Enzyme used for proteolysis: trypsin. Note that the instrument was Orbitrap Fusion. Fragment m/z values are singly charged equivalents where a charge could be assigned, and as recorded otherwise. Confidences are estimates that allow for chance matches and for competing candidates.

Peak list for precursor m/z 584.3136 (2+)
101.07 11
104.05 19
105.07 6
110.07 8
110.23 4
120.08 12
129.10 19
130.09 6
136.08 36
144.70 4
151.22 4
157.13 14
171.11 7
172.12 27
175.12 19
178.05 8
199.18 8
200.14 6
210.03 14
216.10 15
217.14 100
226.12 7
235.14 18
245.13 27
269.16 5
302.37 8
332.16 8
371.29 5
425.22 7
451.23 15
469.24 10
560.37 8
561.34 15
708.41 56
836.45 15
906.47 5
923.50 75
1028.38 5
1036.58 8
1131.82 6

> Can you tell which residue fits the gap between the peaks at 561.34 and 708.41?
Delta = 147.07; match: phenylalanine (F) (residue mass 147.07).

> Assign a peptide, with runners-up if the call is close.
MLSQFSVLSR
Assignment confidence: 99%

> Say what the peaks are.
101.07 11 immonium Q
104.05 19 immonium M
105.07 6 unknown
110.07 8 unknown
110.23 4 unknown
120.08 12 immonium F
129.10 19 unknown
130.09 6 unknown
136.08 36 unknown
144.70 4 unknown
151.22 4 unknown
157.13 14 unknown
171.11 7 unknown
172.12 27 unknown
175.12 19 y1
178.05 8 unknown
199.18 8 unknown
200.14 6 unknown
210.03 14 unknown
216.10 15 internal-SQ
217.14 100 a2
226.12 7 unknown
235.14 18 unknown
245.13 27 b2
269.16 5 unknown
302.37 8 unknown
332.16 8 b3
371.29 5 unknown
425.22 7 unknown
451.23 15 unknown
469.24 10 unknown
560.37 8 unknown
561.34 15 y5
708.41 56 y6
836.45 15 y7
906.47 5 b8
923.50 75 y8
1028.38 5 unknown
1036.58 8 y9
1131.82 6 unknown

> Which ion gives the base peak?
For m/z 217.14, the assignment is a2: the first 2 residues (ML), charge 1+, minus CO.

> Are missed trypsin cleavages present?
The peptide contains none.